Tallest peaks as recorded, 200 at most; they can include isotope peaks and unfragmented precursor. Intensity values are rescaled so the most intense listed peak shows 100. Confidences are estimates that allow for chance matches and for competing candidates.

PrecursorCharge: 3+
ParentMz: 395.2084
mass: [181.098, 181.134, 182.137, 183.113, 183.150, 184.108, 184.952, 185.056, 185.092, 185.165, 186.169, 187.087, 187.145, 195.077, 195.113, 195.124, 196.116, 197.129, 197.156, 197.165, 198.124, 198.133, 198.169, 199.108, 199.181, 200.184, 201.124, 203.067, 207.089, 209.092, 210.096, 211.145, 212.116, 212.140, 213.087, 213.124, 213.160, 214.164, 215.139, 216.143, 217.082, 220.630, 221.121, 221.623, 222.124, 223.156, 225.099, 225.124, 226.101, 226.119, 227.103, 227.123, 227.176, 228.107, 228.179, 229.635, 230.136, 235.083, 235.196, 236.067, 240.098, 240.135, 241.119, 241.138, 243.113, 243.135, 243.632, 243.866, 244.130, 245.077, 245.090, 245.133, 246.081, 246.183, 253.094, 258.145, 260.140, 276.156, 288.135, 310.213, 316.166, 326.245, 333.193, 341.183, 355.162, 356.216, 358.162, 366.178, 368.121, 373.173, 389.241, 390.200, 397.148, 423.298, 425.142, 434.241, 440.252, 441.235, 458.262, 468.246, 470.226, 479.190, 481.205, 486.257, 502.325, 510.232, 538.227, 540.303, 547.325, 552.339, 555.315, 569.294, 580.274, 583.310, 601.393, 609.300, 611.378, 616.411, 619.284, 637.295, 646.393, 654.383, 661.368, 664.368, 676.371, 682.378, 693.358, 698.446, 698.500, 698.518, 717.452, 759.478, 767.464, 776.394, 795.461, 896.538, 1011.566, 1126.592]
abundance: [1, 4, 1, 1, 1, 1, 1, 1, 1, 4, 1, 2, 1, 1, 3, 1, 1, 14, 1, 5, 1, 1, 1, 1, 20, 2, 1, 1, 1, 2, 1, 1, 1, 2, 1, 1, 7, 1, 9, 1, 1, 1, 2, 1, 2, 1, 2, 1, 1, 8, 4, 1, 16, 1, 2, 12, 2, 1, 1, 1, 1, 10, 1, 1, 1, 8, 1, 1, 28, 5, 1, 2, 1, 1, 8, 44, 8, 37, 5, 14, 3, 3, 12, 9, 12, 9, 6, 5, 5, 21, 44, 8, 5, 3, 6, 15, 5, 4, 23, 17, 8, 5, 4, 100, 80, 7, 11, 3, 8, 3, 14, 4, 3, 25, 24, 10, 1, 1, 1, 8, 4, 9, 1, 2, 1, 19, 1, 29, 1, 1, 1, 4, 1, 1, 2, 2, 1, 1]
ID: GDDHLVITWK, probability 90%
Formula: C54H82N14O16
Error: +0.0 ppm
Intensity explained: 10%
Bonds covered: 8 of 9
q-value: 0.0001
Source protein: Transcription elongation factor SPT6 (SPT6, P23615)
Species: Saccharomyces cerevisiae
Residues whose order the peaks leave open: W9-K10
Interpreted peaks: y2 (333.193), y3 (434.241), y4 (547.325), y5 (646.393), y6 (759.478), y7 (896.538), y8 (1011.566), y9 (1126.592), b4 (425.142), b5 (538.227), b6 (637.295), y2-NH3 (316.166), b6-H2O (619.284), a4 (397.148), a5 (510.232), a6 (609.300)

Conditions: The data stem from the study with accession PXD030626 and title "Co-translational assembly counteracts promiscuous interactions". Sample species: Saccharomyces cerevisiae. Experimental condition: material: affinity pull-down eluate. The peptides result from digestion with trypsin. Measurements were performed with Orbitrap Fusion Lumos as the instrument. The software merged each recognised isotope cluster into one peak at charge 1.